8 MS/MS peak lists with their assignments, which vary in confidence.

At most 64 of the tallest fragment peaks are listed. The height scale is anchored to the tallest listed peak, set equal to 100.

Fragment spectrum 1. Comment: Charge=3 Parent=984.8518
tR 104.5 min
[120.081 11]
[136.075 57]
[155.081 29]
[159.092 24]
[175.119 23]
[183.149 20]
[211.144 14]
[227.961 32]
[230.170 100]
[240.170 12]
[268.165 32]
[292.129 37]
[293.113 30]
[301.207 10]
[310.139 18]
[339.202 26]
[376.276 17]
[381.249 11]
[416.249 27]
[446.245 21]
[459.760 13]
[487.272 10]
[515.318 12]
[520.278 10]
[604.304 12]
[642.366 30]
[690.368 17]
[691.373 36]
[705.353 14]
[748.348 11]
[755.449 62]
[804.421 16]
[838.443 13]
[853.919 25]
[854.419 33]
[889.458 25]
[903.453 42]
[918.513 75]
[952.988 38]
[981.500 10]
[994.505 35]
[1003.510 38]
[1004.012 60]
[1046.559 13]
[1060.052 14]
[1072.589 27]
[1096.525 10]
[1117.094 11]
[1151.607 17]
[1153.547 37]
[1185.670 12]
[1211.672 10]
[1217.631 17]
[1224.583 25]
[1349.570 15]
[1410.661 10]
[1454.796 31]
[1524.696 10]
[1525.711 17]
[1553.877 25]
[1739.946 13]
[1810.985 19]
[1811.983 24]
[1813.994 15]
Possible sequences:
- (+229.16)-AGEC(+57.02)TEEEVDK(+229.16)VVTIISNPLQY: 0.99
Monoisotopic mass: 2951.5203 Da
Backbone bonds with an ion: 11 of 21
What each peak is: y2+ = 310.139; y4+ = 520.278; b1+ = 301.207; b3+ = 487.272; b5+ = 748.348; b10+ = 1349.570; b11++ = 853.919; b12++ = 903.453; b13++ = 952.988; b14++ = 1003.510; b15++ = 1060.052; y2-H2O+ = 292.129; y2-NH3+ = 293.113; b14-H2O++ = 994.505; b17-NH3++ = 1151.607; PLQ internal = 339.202; imm Y = 136.075; tag ion = 230.170; b11++ isotope = 854.419; b14++ isotope = 1004.012

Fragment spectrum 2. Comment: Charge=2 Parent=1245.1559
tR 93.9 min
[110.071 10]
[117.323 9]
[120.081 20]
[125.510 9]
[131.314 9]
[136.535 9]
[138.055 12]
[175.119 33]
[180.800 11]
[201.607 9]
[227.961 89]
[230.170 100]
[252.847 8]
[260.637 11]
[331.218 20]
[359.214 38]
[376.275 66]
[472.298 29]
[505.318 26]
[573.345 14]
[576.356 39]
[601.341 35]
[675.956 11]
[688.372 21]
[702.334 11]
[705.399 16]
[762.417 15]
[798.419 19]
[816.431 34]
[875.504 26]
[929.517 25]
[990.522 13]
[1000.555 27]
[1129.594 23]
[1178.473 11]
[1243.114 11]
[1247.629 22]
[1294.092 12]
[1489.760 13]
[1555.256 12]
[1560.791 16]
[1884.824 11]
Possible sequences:
- (+229.16)-ELESQLAEIQEDLE(+57.02)AEK(+229.16): 0.70
- none of these: 0.30
What each peak is: y1+ = 376.275; y2+ = 505.318; y3+ = 576.356; y4+ = 762.417; y5+ = 875.504; y6+ = 990.522; y8+ = 1247.629; y10+ = 1489.760; y11+ = 1560.791; b1+ = 359.214; b2+ = 472.298; b3+ = 601.341; b4+ = 688.372; b5+ = 816.431; b6+ = 929.517; b7+ = 1000.555; b8+ = 1129.594; b5-H2O+ = 798.419; a1+ = 331.218; a3+ = 573.345; tag ion = 230.170

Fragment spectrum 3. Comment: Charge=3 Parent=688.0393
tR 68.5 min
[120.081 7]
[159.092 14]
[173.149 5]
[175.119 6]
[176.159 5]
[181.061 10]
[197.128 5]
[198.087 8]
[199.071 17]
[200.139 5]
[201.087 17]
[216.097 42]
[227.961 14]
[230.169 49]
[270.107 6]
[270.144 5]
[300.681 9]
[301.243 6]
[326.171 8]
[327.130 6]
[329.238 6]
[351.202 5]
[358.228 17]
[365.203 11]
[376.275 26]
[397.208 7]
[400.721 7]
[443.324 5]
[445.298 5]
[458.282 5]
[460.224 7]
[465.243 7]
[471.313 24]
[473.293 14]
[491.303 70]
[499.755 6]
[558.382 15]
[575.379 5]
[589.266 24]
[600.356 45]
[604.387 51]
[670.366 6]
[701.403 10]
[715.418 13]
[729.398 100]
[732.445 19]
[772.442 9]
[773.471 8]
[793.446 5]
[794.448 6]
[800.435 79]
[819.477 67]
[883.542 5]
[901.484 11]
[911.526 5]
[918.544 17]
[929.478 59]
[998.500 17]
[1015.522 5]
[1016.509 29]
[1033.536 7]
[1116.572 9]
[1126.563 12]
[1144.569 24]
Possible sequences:
- (+229.16)-QLEEAESQVSQLS(+27.99)K(+229.16): 0.90
Monoisotopic mass: 2061.0996 Da
Backbone bonds with an ion: 13 of 13
What each peak is: y1+ = 376.275; y2+ = 491.303; y3+ = 604.387; y4+ = 732.445; y5+ = 819.477; y6+ = 918.544; b1+ = 358.228; b2+ = 471.313; b3+ = 600.356; b4+ = 729.398; b5+ = 800.435; b6+ = 929.478; b7+ = 1016.509; b8+ = 1144.569; y2-H2O+ = 473.293; y4-NH3+ = 715.418; b7-H2O+ = 998.500; b8-H2O+ = 1126.563; a4+ = 701.403; a5+ = 772.442; a6+ = 901.484; a8+ = 1116.572; SQ-H2O internal = 198.087; EA internal = 201.087; SQ internal = 216.097; tag ion = 230.169

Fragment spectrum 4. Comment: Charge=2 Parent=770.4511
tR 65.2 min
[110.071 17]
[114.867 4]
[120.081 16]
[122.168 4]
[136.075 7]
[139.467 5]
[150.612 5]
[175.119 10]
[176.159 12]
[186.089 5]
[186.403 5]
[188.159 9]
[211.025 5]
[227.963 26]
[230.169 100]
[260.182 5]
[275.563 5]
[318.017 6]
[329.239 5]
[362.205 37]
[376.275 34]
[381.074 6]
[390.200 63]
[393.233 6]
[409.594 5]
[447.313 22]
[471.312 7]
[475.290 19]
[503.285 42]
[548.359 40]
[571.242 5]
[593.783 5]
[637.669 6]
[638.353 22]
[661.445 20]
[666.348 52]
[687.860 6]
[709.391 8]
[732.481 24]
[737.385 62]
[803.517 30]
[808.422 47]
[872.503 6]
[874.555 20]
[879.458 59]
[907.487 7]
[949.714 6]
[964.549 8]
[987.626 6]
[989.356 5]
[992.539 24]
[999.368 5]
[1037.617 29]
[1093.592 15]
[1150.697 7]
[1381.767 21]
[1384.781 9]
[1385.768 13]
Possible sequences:
- (+229.16)-C(+57.02)LYAAAITAK(+229.16): 0.99
Monoisotopic mass: 1538.8896 Da
Backbone bonds with an ion: 9 of 9
What each peak is: y1+ = 376.275; y2+ = 447.313; y3+ = 548.359; y4+ = 661.445; y5+ = 732.481; y6+ = 803.517; y7+ = 874.555; y8+ = 1037.617; y9+ = 1150.697; b1+ = 390.200; b2+ = 503.285; b3+ = 666.348; b4+ = 737.385; b5+ = 808.422; b6+ = 879.458; b7+ = 992.539; b8+ = 1093.592; a1+ = 362.205; a2+ = 475.290; a3+ = 638.353; a4+ = 709.391; a7+ = 964.549; imm Y = 136.075; tag ion = 230.169

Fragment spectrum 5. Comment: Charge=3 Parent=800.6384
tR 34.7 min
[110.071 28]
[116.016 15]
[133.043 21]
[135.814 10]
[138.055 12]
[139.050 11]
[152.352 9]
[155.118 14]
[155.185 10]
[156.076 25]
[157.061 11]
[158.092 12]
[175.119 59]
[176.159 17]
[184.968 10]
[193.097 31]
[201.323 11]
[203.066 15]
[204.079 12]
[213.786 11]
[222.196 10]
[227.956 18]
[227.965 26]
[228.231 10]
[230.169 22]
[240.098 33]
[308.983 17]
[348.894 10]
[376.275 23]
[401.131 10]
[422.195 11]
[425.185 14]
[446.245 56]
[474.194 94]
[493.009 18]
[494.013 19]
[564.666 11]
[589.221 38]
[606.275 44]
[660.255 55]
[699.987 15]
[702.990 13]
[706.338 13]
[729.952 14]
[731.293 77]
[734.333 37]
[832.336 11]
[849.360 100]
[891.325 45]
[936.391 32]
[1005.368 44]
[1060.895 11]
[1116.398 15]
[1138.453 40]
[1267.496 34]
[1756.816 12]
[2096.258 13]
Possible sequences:
- (+229.16)-TDC(+57.02)QDSSDEQNC(+57.02)AADSN(-17.03)DR: 0.40
- none of these: 0.60
What each peak is: y1+ = 175.119; y4+ = 474.194; y5+ = 589.221; y6+ = 660.255; y7+ = 731.293; y8+ = 891.325; y9+ = 1005.368; b2+ = 446.245; b3+ = 606.275; b4+ = 734.333; b5+ = 849.360; b6+ = 936.391; b8+ = 1138.453; b9+ = 1267.496; y1-NH3+ = 158.092; y10-NH3+ = 1116.398; b5-NH3+ = 832.336; a4+ = 706.338; DS internal = 203.066; imm C(cam) = 133.043; tag ion = 230.169

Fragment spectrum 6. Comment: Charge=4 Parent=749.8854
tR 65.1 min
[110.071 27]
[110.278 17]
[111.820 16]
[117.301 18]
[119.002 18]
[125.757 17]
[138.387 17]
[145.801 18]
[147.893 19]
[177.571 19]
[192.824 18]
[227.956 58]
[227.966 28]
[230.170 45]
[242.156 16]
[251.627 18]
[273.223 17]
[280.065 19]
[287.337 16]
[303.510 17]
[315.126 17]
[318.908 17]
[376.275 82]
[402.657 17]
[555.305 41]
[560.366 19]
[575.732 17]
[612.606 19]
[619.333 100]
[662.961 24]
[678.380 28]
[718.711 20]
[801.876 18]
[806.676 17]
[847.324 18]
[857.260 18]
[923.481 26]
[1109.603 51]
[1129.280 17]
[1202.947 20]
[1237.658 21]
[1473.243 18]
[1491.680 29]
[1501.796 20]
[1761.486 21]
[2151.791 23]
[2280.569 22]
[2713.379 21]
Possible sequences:
- (+229.16)-LSFWQTSTGM(+15.99)FGLGQSQTRC(+57.02)TK(+229.16) via the M+1 peak: 0.40
- (+229.16)-LSFW(+15.99)QTSTGMFGLGQSQTRC(+57.02)TK(+229.16) via the M+1 peak: 0.10
- none of these: 0.50
The peaks do not settle the modification site.
What each peak is, assuming the first: y1+ = 376.275; y7+ = 1109.603; y7++ = 555.305; y8++ = 619.333; b9+ = 1237.658; tag ion = 230.170

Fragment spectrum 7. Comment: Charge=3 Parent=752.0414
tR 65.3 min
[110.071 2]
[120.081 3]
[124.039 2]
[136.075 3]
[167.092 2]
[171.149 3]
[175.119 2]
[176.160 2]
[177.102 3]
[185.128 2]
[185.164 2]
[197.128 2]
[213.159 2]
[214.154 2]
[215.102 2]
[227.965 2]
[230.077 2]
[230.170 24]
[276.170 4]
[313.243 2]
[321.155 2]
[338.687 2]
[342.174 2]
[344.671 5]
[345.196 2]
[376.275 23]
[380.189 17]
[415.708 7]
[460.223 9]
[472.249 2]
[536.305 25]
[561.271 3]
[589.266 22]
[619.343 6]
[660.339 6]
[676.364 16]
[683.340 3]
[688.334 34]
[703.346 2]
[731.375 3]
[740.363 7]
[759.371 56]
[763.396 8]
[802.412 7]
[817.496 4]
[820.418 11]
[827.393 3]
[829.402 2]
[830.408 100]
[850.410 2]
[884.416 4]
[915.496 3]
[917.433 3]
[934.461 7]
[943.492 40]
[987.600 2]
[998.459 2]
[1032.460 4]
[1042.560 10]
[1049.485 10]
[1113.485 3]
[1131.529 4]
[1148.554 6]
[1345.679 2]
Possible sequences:
- (+229.16)-DDEVAALVVDNGSGM(+15.99)C(+57.02)K(+229.16): 0.99
Monoisotopic mass: 2253.1023 Da
Backbone bonds with an ion: 16 of 16
What each peak is: y1+ = 376.275; y2+ = 536.305; y3+ = 683.340; y3++ = 342.174; y4+ = 740.363; y5+ = 827.393; y6+ = 884.416; y7+ = 998.459; y8+ = 1113.485; b1+ = 345.196; b2+ = 460.223; b3+ = 589.266; b4+ = 688.334; b5+ = 759.371; b6+ = 830.408; b7+ = 943.492; b8+ = 1042.560; y3-CH4SO+ = 619.343; y4-CH4SO+ = 676.364; y5-CH4SO+ = 763.396; y6-CH4SO+ = 820.418; y7-CH4SO+ = 934.461; y8-CH4SO+ = 1049.485; y9-CH4SO+ = 1148.554; a3+ = 561.271; a4+ = 660.339; a5+ = 731.375; a6+ = 802.412; a7+ = 915.496; AL internal = 185.128; LV-CO internal = 185.164; LV internal = 213.159; VD internal = 215.102; DN internal = 230.077; tag ion = 230.170

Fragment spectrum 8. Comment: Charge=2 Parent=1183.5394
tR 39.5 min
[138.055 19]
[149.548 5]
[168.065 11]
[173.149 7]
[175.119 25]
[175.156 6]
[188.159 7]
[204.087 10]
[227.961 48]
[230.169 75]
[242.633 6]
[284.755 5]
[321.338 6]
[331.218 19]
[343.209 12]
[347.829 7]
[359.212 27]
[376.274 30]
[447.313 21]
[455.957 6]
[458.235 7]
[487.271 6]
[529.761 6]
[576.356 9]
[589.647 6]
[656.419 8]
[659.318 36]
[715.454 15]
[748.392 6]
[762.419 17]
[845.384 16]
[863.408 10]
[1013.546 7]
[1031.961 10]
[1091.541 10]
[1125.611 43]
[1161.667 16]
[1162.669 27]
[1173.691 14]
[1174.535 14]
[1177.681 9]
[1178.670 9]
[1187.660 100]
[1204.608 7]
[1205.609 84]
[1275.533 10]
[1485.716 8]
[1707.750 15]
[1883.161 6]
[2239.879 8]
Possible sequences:
- (+229.16)-EGAGDGEGAEGDEAEGEEAK(+229.16) via the M+1 peak: 0.90
Monoisotopic mass: 2364.0607 Da
Backbone bonds with an ion: 9 of 19
What each peak is: y1+ = 376.274; y2+ = 447.313; y3+ = 576.356; y5+ = 762.419; y8+ = 1091.541; b1+ = 359.212; b3+ = 487.271; b5+ = 659.318; b7+ = 845.384; a1+ = 331.218; tag ion = 230.169

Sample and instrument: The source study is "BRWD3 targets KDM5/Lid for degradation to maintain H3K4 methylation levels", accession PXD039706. Sampled organism(s): Drosophila melanogaster. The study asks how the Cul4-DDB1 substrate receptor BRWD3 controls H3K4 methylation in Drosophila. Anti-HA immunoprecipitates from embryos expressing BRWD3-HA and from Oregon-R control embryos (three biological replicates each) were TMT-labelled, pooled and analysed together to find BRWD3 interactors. The sample: material: embryos; time: 18-24 h after egg laying; extract: anti-HA immunoprecipitation; mixed conditions: BRWD3-HA IP and Oregon-R control IP, 3 replicates each. Peptides were generated by digestion with trypsin. The fragmentation method was HCD, and the measurements were made on Orbitrap Fusion.